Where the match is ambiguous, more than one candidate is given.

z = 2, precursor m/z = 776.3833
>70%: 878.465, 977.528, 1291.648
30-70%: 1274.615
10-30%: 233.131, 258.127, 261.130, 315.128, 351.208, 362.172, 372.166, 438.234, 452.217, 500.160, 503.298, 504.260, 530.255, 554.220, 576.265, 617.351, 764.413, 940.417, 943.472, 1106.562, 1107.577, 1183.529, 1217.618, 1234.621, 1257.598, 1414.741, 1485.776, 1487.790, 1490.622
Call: M(+15.99)LGQEVNFNQVTR - near certain, 99%
Matched intensity: 55%; Backbone bonds with an ion: 8 of 12; Neutral mass: 1550.752 Da; Residues the ladder does not order: M1-L2, Q10-R13
Peak annotations:
* 503.30 = y4
* 617.35 = y5
* 764.41 = y6
* 878.47 = y7
* 977.53 = y8
* 1106.56 = y9
* 1234.62 = y10
* 1291.65 = y11
* 261.13 = b2
* 1217.62 = y10-NH3
* 1274.62 = y11-NH3
* 233.13 = a2

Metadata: Sample source (organism): Xenopus laevis. Sample details: material: chromatin immunoprecipitate from sperm nuclei replicated in egg extract; extract: formaldehyde cross-linked chromatin immunoprecipitation, in-gel tryptic digest. For digestion, trypsin was used. What were the spectra measured on? TripleTOF 4600.